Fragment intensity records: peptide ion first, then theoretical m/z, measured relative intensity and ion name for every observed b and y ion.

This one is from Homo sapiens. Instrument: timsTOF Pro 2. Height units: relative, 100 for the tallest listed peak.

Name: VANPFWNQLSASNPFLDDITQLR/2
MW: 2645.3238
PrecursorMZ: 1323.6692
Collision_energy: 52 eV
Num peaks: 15
517.309 100 y(4)
630.393 59 y(5)
715.356 63 b(6)
745.420 40 y(6)
829.399 100 b(7)
957.458 93 b(8)
973.531 34 y(8)
1070.542 49 b(9)
1157.574 65 b(10)
1217.652 50 y(10)
1228.611 67 b(11)
1315.643 84 b(12)
1331.695 70 y(11)
1429.686 75 b(13)
1526.739 11 b(14)

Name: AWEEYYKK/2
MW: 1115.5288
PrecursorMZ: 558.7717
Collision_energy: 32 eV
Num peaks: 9
258.124 39 b(2)
438.271 46 y(3)
516.209 34 b(4)
601.334 55 y(4)
679.272 24 b(5)
730.377 32 y(5)
842.336 5 b(6)
859.420 100 y(6)
1045.499 85 y(7)

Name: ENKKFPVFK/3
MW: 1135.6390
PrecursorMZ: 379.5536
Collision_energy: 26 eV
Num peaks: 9
294.181 62 y(2)
393.250 100 y(3)
490.302 65 y(4)
500.283 75 b(4)
504.305 77 y(8)++
637.371 28 y(5)
647.351 63 b(5)
765.466 65 y(6)
843.472 88 b(7)

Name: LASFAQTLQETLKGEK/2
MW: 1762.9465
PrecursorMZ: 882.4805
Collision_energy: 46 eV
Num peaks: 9
618.325 93 b(6)
675.404 10 y(6)
804.446 76 y(7)
932.505 48 y(8)
1045.589 39 y(9)
1146.636 74 y(10)
1274.695 72 y(11)
1345.732 33 y(12)
1492.801 100 y(13)

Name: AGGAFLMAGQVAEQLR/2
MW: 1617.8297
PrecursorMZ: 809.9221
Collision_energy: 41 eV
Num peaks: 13
404.193 72 b(5)
517.277 63 b(6)
545.304 81 y(4)
616.341 69 y(5)
648.317 51 b(7)
719.354 83 b(8)
776.376 50 b(9)
900.490 100 y(8)
904.435 37 b(10)
971.527 40 y(9)
1003.503 57 b(11)
1102.567 47 y(10)
1215.651 55 y(11)

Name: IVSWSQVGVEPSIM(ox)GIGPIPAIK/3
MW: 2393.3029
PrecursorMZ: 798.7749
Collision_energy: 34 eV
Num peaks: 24
428.287 72 y(4)
506.797 100 y(10)++
541.371 50 y(5)
563.339 51 y(11)++
573.303 48 b(5)
638.424 60 y(6)
655.381 77 y(13)++
695.445 80 y(7)
701.362 34 b(6)
719.902 59 y(14)++
797.947 64 y(16)++
800.430 52 b(7)
808.529 62 y(8)
857.452 20 b(8)
865.551 28 y(9)
911.511 67 y(18)++
955.027 69 y(19)++
956.520 55 b(9)
1012.586 23 y(10)
1048.066 7 y(20)++
1085.563 37 b(10)
1125.670 25 y(11)
1309.755 34 y(13)
1382.731 14 b(13)

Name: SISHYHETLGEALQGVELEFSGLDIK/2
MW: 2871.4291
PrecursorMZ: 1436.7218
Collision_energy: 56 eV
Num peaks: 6
588.278 77 b(5)
854.379 51 b(7)
1068.511 100 b(9)
1150.599 86 y(10)
1434.747 16 y(13)
1438.696 18 b(13)

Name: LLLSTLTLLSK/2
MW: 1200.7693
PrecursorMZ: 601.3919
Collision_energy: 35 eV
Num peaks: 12
227.175 54 b(2)
347.229 22 y(3)
427.292 15 b(4)
460.313 21 y(4)
528.339 25 b(5)
561.361 16 y(5)
674.445 6 y(6)
742.471 5 b(7)
775.492 55 y(7)
862.524 87 y(8)
975.608 100 y(9)
1088.693 47 y(10)